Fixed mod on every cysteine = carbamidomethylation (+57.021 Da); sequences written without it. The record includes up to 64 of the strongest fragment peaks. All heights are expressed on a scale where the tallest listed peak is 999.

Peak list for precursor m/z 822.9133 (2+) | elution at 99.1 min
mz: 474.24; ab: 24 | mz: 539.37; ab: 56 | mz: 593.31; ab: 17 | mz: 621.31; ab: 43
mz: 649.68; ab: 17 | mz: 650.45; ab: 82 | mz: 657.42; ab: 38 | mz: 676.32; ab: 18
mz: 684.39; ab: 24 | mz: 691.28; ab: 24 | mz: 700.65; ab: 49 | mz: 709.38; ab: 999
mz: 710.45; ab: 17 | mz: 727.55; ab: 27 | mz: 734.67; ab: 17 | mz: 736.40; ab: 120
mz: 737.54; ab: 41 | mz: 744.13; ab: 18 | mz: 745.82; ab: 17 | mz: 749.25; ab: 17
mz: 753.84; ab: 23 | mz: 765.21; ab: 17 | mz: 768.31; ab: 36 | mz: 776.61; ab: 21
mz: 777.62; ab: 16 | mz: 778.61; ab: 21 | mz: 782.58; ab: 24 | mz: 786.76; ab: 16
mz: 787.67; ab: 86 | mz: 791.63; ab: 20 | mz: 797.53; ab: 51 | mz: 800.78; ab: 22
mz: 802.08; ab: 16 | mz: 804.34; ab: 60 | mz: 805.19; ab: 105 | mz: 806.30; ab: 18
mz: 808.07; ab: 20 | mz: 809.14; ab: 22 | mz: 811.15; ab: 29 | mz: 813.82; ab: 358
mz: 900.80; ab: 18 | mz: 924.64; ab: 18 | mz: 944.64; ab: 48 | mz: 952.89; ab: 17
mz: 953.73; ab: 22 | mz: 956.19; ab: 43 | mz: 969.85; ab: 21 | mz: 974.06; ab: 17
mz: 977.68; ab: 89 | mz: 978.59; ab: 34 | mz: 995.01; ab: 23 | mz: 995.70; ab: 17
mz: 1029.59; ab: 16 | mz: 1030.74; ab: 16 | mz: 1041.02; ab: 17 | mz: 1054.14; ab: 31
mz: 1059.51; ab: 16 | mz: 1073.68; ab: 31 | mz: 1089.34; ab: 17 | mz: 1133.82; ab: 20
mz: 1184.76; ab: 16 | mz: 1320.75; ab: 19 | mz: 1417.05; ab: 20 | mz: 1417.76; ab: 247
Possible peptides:
1. QVPSCEFFPVEAVK(+8) (confidence 0.90)
Precursor error: +0.7 ppm | Intensity explained: 53% | Cleavages seen: 5 of 13 | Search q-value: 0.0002 | Protein's organism: Staphylococcus aureus | Neutral mass: 1643.812 Da | Order not shown by the fragments: Q1-V2, P3-C5, P9-K14
Fragment ions:
y6	650.45
b6-NH3	684.39
y12^2	709.38
y7	797.53
precursor-H2O^2	813.82
y8	944.64
y9	1073.68
y12	1417.76

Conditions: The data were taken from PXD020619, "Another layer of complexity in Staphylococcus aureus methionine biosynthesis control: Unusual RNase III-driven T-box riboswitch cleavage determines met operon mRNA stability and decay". The specimen is from Staphylococcus aureus subsp. aureus str. Newman. The digesting enzyme was trypsin. The data were collected using CID fragmentation. MS2 resolution: low (0.5 m/z tolerance).